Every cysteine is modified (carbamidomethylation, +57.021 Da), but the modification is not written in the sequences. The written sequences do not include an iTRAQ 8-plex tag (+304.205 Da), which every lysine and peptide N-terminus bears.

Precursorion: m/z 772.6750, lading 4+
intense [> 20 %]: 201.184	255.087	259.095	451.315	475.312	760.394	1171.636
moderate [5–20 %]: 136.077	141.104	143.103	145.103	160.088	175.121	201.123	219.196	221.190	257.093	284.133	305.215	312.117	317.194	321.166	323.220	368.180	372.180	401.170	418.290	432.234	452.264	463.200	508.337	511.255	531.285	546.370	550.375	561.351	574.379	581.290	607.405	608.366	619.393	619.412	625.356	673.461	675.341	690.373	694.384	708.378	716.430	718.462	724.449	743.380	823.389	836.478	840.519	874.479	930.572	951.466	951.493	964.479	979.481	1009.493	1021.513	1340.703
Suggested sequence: IGVVLSGGQAPGGHNVISGIFDYLQER
Confidence in the match: very likely
Calculated mass: 3086.6456 Da; Mass error: +8.2 ppm; Matched intensity: 17%; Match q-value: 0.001; Neutral mass: 3086.671 Da; Stretches of unproven order: L5-G7, G8-A10, P11-V16, I17-F21, Y23-E26
Peak assignments:
- b2, 475.312
- y6, 823.389
- b4, 673.461
- y5, 708.378
- b3, 574.379
- immonium Y, 136.077
- y1, 175.121
- b16 2+, 874.479
- y17 2+, 951.466
- b1, 418.290
- y11, 1340.703
- b7, 930.572

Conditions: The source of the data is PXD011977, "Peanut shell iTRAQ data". Sample source (organism): Arachis hypogaea. Sample conditions: run type: fraction series; material: shell; extract: high-pH reversed-phase peptide fraction; itraq channels: mixed treatment conditions. Digestion of the proteins employed trypsin. Note that the instrument was TripleTOF 5600.